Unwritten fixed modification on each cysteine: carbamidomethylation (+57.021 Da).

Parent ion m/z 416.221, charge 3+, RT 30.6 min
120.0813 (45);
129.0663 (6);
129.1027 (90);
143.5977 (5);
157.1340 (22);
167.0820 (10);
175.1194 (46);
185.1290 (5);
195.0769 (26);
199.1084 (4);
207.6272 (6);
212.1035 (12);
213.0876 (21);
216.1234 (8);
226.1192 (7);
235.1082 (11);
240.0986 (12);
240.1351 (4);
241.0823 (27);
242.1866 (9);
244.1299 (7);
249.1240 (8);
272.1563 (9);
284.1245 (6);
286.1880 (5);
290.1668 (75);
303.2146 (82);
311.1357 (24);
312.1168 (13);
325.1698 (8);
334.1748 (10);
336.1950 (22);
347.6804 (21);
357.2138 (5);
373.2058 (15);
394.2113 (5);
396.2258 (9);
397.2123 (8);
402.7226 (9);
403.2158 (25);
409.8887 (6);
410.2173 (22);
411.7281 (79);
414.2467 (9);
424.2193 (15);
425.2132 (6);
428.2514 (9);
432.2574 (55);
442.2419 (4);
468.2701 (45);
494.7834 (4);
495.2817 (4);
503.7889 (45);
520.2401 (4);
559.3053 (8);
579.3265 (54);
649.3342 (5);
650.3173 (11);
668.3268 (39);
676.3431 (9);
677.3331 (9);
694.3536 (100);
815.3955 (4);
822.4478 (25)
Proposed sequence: (pyro)-QEALKDFEKR
Confidence: near certain
Not ruled out: none close
Modifications: cyclisation to pyroglutamate on the N-terminus
Molecular formula: C55H87N15O18
Calculated mass: 1245.6354 Da
Residues whose order the peaks leave open: Q1-E2
Interpreted peaks:
120.0813 (45) F immonium;
129.0663 (6) n/a;
129.1027 (90) n/a;
143.5977 (5) y2-NH3++;
157.1340 (22) int(AL-CO);
167.0820 (10) n/a;
175.1194 (46) y1;
185.1290 (5) int(AL);
195.0769 (26) n/a;
199.1084 (4) n/a;
207.6272 (6) y3-H2O++;
212.1035 (12) n/a;
213.0876 (21) a2;
216.1234 (8) n/a;
226.1192 (7) n/a;
235.1082 (11) n/a;
240.0986 (12) n/a;
240.1351 (4) n/a;
241.0823 (27) b2;
242.1866 (9) int(LK);
244.1299 (7) int(KD);
249.1240 (8) n/a;
272.1563 (9) n/a;
284.1245 (6) a3;
286.1880 (5) y2-NH3;
290.1668 (75) y4++;
303.2146 (82) y2;
311.1357 (24) n/a;
312.1168 (13) b3;
325.1698 (8) n/a;
334.1748 (10) n/a;
336.1950 (22) y8+++;
347.6804 (21) y5++;
357.2138 (5) int(LKD);
373.2058 (15) n/a;
394.2113 (5) n/a;
396.2258 (9) n/a;
397.2123 (8) n/a;
402.7226 (9) y6-H2O++;
403.2158 (25) y6-NH3++;
409.8887 (6) n/a;
410.2173 (22) parent-H2O+++;
411.7281 (79) y6++;
414.2467 (9) y3-H2O;
424.2193 (15) n/a;
425.2132 (6) n/a;
428.2514 (9) int(ALKD);
432.2574 (55) y3;
442.2419 (4) n/a;
468.2701 (45) y7++;
494.7834 (4) y8-H2O++;
495.2817 (4) y8-H2O++ isotope;
503.7889 (45) y8++;
520.2401 (4) int(KDFE);
559.3053 (8) y9-H2O++;
579.3265 (54) y4;
649.3342 (5) n/a;
650.3173 (11) b6-H2O;
668.3268 (39) b6;
676.3431 (9) y5-H2O;
677.3331 (9) y5-NH3;
694.3536 (100) y5;
815.3955 (4) b7;
822.4478 (25) y6

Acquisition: The biological source of the sample is Homo sapiens. Ions fragmented via HCD.